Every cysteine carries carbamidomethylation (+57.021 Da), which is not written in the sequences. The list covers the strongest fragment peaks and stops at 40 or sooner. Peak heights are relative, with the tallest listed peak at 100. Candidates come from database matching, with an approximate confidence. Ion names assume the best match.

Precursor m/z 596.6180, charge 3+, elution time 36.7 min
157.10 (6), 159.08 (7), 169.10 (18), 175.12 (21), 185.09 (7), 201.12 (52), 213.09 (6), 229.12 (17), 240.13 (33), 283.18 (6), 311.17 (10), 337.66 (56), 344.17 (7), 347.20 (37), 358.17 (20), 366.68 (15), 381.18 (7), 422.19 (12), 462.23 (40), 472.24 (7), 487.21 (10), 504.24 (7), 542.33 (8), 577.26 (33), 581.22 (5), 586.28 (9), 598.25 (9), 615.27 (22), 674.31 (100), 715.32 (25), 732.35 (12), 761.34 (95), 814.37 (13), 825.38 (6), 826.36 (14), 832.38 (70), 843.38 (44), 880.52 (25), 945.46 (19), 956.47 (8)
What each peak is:
674.31 → y6
761.34 → y7
832.38 → y8
337.66 → y6^2+
201.12 → a2
843.38 → b7
462.23 → y4
347.20 → y3
577.26 → y5
715.32 → b6
175.12 → y1
358.17 → b6^2+
945.46 → y9
229.12 → b2
826.36 → b7-NH3
814.37 → y8-H2O
422.19 → b7^2+
586.28 → b5
956.47 → b8
185.09 → internal-SP
159.08 → internal-AS
472.24 → b4
381.18 → y7^2+
825.38 → b7-H2O
213.09 → internal-PD
157.10 → internal-SP-CO
Best match: DLKDNEQLASPDDTAR
Match probability: 0.99
Lower-ranked matches: n/a
Mods: none
Calculated monoisotopic mass: 1786.8333 Da
Mass error: -0.7 ppm
Explained intensity: 79%
Source protein: Short-chain alcohol dehydrogenases SDR (Rmet_1035, Q1LPK5)
Protein's organism: Cupriavidus metallidurans
Precursor neutral mass: 1786.832 Da

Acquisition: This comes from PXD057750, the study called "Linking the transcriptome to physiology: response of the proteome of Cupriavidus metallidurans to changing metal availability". The biological material was derived from Cupriavidus metallidurans CH34. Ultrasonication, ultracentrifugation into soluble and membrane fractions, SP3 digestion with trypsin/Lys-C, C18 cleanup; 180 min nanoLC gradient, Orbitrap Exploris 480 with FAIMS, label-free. Sample conditions: medium: Tris-buffered mineral salt medium with sodium gluconate. Proteins were cut into peptides with trypsin. Fragmentation: HCD; instrument: Orbitrap Exploris 480.